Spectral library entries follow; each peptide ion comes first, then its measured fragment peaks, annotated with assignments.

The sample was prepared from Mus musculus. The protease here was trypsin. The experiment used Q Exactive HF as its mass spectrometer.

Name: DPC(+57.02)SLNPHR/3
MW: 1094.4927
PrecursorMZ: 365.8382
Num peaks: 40
84.071 14
86.097 45 L/I immonium
87.058 30
88.040 17 a1
90.948 13
105.935 8
107.957 13
117.935 8
121.966 8
123.945 16
125.961 13
133.043 16 C(cam) immonium
135.945 23
147.024 10
153.974 16
157.101 14
167.081 9
173.128 17
175.119 36 y1
185.095 36
197.736 26
205.119 41 y3^2
213.105 10
223.119 8
252.872 10
254.869 100
272.878 28
303.814 11
312.178 18 y2
322.160 8
327.496 13 y8^3
329.951 11
347.959 88
348.852 22
373.117 8 b3
409.230 81 y3
433.701 8 y7-NH3^2
442.180 11
523.273 23 y4
636.354 11 y5
Probability correct: 99%